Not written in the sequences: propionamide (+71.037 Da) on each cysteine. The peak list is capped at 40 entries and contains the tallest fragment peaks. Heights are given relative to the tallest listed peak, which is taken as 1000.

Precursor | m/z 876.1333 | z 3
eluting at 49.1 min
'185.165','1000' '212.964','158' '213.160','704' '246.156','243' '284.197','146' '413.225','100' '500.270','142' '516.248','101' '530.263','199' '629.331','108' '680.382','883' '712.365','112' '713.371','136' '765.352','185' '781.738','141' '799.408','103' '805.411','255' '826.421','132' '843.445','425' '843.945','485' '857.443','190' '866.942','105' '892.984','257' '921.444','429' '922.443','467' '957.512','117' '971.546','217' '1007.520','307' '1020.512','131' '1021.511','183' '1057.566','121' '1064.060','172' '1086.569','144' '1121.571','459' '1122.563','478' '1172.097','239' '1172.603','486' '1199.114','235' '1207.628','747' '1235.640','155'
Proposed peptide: VIATDINDSKLQELDKYPGIHTR, probability 99%
Modifications: none | Chemical formula: C115H188N32O38 | Mass error: +0.7 ppm | Intensity explained: 63% | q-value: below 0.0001 | Protein's organism: Bos taurus | Neutral mass: 2625.378 Da | Stretches of unproven order: V1-I2, N7-D8, S9-L14, P18-I20, H21-R23
Peaks accounted for: y(3) 413.225 | y(6) 680.382 | y(7) 843.445 | y(8) 971.546 | y(9) 1086.569 | y(15)++ 892.984 | y(17)++ 1007.520 | y(18)++ 1064.060 | y(19)++ 1121.571 | y(20)++ 1172.097 | y(20)+++ 781.738 | y(21)++ 1207.628 | y(21)+++ 805.411 | b(2) 213.160 | b(3) 284.197 | b(5) 500.270 | y(7)-NH3 826.421 | y(21)-NH3++ 1199.114 | a(2) 185.165 | y(20)++ isotope 1172.603
Likely also present: VPTM[Oxidation]ALTVGVGTVM[Oxidation]DAR, charge 2, m/z 875.45; its peaks: y(2) 246.156 | b(5) 516.248 | b(6) 629.331 | y(7) 765.352 | y(9) 921.444 | y(10) 1020.512

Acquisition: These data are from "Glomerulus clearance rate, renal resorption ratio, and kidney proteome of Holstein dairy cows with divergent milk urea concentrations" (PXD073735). Sampled organism(s): Bos taurus. The sample: strain: German Holstein; material: kidney cortex and medulla; medium: total mixed ration, 15% crude protein. The digestion used trypsin. Tandem mass spectra were obtained on Q Exactive HF.